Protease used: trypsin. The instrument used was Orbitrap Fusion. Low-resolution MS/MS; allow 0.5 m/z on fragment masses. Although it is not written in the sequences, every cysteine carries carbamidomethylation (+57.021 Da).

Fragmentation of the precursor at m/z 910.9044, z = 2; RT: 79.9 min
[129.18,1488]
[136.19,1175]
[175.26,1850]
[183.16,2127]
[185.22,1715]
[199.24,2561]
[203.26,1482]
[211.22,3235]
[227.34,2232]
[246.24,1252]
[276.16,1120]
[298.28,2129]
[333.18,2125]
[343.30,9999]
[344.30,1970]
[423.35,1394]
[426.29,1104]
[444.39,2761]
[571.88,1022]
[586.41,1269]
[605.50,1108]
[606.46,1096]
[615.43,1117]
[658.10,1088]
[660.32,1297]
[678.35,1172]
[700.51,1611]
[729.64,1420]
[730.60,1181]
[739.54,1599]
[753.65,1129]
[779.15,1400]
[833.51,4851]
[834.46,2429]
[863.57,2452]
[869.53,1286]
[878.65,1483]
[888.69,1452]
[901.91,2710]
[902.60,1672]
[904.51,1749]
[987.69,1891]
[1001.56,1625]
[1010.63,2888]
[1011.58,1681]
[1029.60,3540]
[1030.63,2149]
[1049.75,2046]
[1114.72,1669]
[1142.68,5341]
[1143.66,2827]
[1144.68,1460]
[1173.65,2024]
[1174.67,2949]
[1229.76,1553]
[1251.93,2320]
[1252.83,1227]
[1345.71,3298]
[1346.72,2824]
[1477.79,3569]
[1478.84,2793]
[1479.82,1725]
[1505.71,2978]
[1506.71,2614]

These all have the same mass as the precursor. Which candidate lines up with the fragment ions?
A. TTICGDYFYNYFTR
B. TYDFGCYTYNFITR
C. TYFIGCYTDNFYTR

A, namely TTICGDYFYNYFTR. Matched b and y ions per candidate: 12 for A, 3 for B and 5 for C.

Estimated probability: 99%
Identified fragments:
276.16,y_2
423.35,y_3
586.41,y_4
700.51,y_5
863.57,y_6
1010.63,y_7
1173.65,y_8
1345.71,y_10
1505.71,y_11
753.65,y_11(2+)
203.26,b_2
185.22,b_2-H2O
298.28,b_3-H2O
175.26,y_1 or a_2
901.91,precursor-H2O(2+)
136.19,immonium Y
1011.58,y_7 iso1
1346.72,y_10 iso1
1506.71,y_11 iso1